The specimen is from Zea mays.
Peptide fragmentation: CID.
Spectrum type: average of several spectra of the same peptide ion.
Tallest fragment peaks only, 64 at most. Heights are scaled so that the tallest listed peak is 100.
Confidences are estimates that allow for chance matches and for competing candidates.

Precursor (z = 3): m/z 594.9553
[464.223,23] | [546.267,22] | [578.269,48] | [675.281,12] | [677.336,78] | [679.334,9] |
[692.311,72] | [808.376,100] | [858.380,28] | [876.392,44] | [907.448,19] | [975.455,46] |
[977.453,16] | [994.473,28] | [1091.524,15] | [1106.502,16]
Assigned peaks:
m/z 464.223: y4
m/z 578.269: y5 +N
m/z 677.336: y6 +V
m/z 808.376: y7 +M
m/z 907.448: y8 +V
m/z 994.473: y9 +S
m/z 1091.524: y10 +P
m/z 546.267: y10++
m/z 692.311: b6
m/z 876.392: b8 +PS
m/z 975.455: b9 +V
m/z 1106.502: b10 +M
m/z 977.453: y9-NH3
m/z 675.281: b6-NH3
m/z 858.380: b8-H2O
Candidates: {"KGQFC[+57.0215]APSVMVNSTEK": "90%"}
PTMs: carbamidomethylation on C5
Calculated mass: 1781.8440 Da
Share of listed intensity explained: 98%
Cleavages seen: 7 of 15
Order not fixed by the main ion series: K1-A6, S13-K16